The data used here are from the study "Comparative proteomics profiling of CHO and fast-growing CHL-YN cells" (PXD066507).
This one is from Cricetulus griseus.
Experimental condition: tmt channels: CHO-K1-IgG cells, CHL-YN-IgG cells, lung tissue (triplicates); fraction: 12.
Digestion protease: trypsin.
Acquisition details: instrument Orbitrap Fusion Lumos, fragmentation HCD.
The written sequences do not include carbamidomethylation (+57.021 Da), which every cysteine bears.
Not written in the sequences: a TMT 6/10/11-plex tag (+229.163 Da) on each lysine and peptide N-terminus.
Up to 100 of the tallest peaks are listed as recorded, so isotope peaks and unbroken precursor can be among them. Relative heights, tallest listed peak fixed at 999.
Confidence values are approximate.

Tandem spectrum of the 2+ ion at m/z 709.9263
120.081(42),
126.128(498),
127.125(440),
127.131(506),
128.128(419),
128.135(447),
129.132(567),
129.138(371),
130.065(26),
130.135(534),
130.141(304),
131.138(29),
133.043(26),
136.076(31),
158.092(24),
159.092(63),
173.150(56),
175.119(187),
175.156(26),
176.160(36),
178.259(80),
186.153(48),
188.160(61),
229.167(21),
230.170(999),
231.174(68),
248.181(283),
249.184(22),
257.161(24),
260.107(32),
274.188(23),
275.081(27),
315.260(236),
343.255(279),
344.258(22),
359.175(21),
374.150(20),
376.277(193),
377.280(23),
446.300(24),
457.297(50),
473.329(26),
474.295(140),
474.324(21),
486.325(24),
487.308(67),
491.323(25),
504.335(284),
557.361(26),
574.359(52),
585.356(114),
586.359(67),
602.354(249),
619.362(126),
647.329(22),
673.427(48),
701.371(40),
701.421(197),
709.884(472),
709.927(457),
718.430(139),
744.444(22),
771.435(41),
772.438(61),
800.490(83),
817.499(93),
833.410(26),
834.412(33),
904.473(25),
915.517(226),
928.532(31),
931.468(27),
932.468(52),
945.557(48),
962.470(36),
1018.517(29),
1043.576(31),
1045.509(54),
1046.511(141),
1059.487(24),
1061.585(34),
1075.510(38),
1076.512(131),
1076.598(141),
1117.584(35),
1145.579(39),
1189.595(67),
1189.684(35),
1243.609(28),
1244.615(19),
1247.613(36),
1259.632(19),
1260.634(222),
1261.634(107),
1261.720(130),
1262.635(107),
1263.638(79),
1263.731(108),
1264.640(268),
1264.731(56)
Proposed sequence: IMQVVDQK (99%)
Calculated mass: 1417.8369 Da
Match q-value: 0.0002
Protein: Acid ceramidase (Asah1, A0A9J7EZ11)
Location: 148-155
Species: Cricetulus griseus
Residues whose order the peaks leave open: none
Peaks accounted for: 126.128 reporter ion, 127.125 reporter ion, 127.131 reporter ion, 128.128 reporter ion, 128.135 reporter ion, 129.132 reporter ion, 129.138 reporter ion, 130.135 reporter ion, 130.141 reporter ion, 131.138 reporter ion, 230.170 intact tag, 231.174 intact tag 13C, 315.260 a1, 343.255 b1, 344.258 b1 13C, 359.175 internal MQV, 376.277 y1, 377.280 y1 13C, 446.300 a2, 474.295 b2, 486.325 y2-H2O, 487.308 y2-NH3, 504.335 y2, 574.359 a3, 602.354 b3, 619.362 y3, 673.427 a4, 701.421 b4, 709.927 precursor++, 718.430 y4, 800.490 b5, 817.499 y5, 915.517 b6, 928.532 y6-NH3, 945.557 y6, 1043.576 b7, 1076.598 y7
Another precursor seems to contribute: LNQWCNVVR, 2+, precursor 709.38. Ions: 175.119 y1, 274.188 y2, 457.297 b2, 585.356 b3, 647.329 y5, 771.435 b4, 833.410 y6, 931.468 b5, 1045.509 b6, 1075.510 y8